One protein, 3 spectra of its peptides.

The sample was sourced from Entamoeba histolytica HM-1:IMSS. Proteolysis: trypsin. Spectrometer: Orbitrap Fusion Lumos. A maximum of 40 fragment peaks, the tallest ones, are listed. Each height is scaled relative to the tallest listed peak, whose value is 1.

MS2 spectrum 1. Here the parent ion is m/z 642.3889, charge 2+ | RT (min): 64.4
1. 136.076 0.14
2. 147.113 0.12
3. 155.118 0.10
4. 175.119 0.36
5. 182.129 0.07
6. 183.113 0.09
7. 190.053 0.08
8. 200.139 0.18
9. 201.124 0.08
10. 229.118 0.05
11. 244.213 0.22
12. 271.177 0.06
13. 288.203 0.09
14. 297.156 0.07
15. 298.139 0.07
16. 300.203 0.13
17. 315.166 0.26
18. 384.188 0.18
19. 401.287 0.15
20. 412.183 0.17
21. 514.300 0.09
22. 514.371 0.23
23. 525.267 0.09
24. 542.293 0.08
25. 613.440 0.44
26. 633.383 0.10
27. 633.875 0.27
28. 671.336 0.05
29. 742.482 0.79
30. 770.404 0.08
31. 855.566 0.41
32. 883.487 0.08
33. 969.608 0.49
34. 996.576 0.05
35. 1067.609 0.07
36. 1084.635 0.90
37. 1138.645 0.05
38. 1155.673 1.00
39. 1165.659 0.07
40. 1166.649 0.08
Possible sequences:
1. KADNLEVILLR (confident, 99%)
Peak assignments:
  175.12 y1
  182.13 b2-H2O
  183.11 b2-NH3
  200.14 b2
  201.12 int(EV-CO)
  229.12 int(EV)
  271.18 y2-NH3
  288.20 y2
  297.16 b3-H2O
  298.14 b3-NH3
  315.17 b3
  401.29 y3
  412.18 b4-NH3
  514.30 a5
  514.37 y4
  525.27 b5-NH3
  542.29 b5
  613.44 y5
  633.38 prec-H2O++
  633.88 prec-NH3++
  671.34 b6
  742.48 y6
  770.40 b7
  855.57 y7
  883.49 b8
  969.61 y8
  996.58 b9
  1067.61 y9-NH3
  1084.64 y9
  1138.65 y10-NH3
  1155.67 y10

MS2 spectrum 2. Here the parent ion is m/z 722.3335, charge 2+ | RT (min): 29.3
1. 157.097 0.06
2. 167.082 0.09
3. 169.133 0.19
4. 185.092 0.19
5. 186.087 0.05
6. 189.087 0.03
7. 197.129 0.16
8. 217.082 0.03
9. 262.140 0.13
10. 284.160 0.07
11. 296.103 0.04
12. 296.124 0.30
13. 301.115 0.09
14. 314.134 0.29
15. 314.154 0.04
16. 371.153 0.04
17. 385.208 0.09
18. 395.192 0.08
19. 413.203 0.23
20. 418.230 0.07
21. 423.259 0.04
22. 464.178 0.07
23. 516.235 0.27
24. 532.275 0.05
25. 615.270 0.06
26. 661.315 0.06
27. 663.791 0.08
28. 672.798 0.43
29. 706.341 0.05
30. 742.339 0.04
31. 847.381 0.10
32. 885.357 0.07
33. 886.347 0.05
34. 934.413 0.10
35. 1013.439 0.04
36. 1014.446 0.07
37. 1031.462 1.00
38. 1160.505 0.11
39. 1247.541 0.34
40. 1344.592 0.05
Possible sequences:
1. VPSEPSGEENGVDK (confident, 99%)
Peak assignments:
  157.10 int(GV)
  167.08 int(PS-H2O)
  169.13 a2
  185.09 int(PS)
  189.09 int(SE-CO)
  197.13 b2
  217.08 int(SE)
  262.14 y2
  284.16 b3
  296.12 int(PSE-H2O)
  301.12 int(ENG)
  314.13 int(PSE)
  385.21 a4
  395.19 b4-H2O
  413.20 b4
  418.23 y4
  516.24 y10++
  532.28 y5
  615.27 y12-H2O++
  661.32 y6
  663.79 y13-H2O++
  672.80 y13++
  847.38 y8
  934.41 y9
  1014.45 y10-NH3
  1031.46 y10
  1160.51 y11
  1247.54 y12
  1344.59 y13

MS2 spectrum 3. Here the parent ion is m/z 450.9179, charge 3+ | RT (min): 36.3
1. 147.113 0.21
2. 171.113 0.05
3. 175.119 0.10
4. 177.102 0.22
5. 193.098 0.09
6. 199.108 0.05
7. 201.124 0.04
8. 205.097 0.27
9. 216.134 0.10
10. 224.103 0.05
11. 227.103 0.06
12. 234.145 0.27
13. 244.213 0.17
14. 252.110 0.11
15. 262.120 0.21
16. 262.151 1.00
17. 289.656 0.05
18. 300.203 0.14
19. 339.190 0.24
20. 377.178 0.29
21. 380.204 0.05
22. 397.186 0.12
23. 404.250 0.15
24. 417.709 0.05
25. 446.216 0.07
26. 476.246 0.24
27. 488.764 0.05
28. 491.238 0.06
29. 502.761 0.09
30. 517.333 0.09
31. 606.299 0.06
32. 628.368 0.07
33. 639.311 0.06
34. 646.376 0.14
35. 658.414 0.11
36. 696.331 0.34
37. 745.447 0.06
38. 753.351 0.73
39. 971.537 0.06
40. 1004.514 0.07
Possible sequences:
1. HNKPEVELGLSK (confident, 99%)
Peak assignments:
  147.11 y1
  216.13 y2-H2O
  234.15 y2
  252.11 b2
  380.20 b3
  404.25 y4
  417.71 b7++
  502.76 b9++
  517.33 y5
  606.30 b5
  628.37 y6-H2O
  646.38 y6
  745.45 y7
  971.54 y9
  1004.51 b9

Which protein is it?
Actin-related protein 2/3 complex subunit 4 (EHI_030820, C4LSV0).

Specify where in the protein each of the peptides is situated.
HNKPEVELGLSK (33-44), VPSEPSGEENGVDK (56-69), KADNLEVILLR (90-100).

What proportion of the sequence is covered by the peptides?
Together they cover 37 out of 191 residues (19%).